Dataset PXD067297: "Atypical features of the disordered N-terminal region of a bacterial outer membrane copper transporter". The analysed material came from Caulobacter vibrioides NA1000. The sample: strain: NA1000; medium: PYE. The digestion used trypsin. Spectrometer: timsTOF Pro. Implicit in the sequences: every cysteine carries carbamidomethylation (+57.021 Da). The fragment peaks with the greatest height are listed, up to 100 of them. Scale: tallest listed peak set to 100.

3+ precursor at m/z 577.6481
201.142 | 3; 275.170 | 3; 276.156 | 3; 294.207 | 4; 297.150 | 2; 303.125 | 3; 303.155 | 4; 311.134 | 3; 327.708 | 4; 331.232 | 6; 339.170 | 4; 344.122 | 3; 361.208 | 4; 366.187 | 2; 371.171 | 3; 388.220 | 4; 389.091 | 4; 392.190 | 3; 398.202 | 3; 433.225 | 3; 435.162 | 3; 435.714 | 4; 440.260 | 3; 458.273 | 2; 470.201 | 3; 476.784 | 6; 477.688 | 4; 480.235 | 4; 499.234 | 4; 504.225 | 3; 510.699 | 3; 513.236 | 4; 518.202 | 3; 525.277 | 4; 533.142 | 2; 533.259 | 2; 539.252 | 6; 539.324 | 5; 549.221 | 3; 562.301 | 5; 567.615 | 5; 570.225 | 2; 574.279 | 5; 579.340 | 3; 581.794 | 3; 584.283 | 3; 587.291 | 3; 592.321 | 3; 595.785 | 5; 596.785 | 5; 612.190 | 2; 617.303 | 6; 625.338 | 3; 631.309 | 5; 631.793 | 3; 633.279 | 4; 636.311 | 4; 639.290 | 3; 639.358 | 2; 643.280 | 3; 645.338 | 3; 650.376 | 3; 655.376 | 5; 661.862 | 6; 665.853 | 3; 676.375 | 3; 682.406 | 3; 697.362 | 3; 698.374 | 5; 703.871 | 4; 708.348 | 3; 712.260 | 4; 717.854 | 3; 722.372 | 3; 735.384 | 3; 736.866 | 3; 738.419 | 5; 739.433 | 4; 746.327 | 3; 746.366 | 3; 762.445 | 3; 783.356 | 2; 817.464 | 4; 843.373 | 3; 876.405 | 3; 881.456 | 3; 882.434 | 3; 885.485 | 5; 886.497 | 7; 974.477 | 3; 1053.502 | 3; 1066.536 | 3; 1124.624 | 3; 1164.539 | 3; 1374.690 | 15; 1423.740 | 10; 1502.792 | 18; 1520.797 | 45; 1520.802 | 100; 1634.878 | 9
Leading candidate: PIPTAQTHFVNGHALK
Confidence: very high
Precursor mass error: -2.3 ppm
Explained intensity: 22%
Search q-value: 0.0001
Protein match: Peptide methionine sulfoxide reductase MsrA 1 (msrA1, Q9A9I6)
Location: 23-38
Taxon: Caulobacter vibrioides
Observed mass: 1729.922 Da
Specificity: one end was not made by the enzyme
Peak identities: 1520.80: y14, 1502.79: y14-H2O, 1423.74: y13, 331.23: y3, 661.86: y12 2+, 885.49: y8, 562.30: y10 2+, 738.42: y7, 703.87: y13-NH3 2+, 636.31: internal PTAQTH, 361.21: y7-NH3 2+, 398.20: internal PTAQ, 639.36: y6